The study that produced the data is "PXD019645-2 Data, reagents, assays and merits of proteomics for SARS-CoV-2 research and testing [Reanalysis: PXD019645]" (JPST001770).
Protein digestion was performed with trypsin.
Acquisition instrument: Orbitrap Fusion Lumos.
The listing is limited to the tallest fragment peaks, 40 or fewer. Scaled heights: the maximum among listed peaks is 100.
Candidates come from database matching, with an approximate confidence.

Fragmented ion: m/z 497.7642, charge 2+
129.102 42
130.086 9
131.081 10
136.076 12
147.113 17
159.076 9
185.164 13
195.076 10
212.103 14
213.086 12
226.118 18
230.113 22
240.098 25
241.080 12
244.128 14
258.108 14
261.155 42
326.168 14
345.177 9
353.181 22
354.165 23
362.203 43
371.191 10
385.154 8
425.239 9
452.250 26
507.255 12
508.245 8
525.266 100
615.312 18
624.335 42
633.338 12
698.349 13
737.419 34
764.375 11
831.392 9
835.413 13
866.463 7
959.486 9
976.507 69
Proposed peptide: QELVYTNK
Estimated probability: 99%
Close rivals: nothing close
Mods: none
Theoretical neutral mass: 993.5131 Da
Matched intensity: 69%
Backbone bonds with an ion: 7 of 7
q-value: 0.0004
Measured neutral mass: 993.514 Da
Stretches of unproven order: none
Peak annotations:
m/z 129.10: y1-H2O
m/z 130.09: y1-NH3
m/z 136.08: Y immonium
m/z 147.11: y1
m/z 230.11: a2
m/z 240.10: b2-H2O
m/z 241.08: b2-NH3
m/z 244.13: y2-NH3
m/z 258.11: b2
m/z 261.16: y2
m/z 345.18: y3-NH3
m/z 353.18: b3-H2O
m/z 354.17: b3-NH3
m/z 362.20: y3
m/z 371.19: b3
m/z 452.25: b4-H2O
m/z 507.26: y4-H2O
m/z 525.27: y4
m/z 615.31: b5-H2O
m/z 624.34: y5
m/z 737.42: y6
m/z 831.39: b7-NH3
m/z 866.46: y7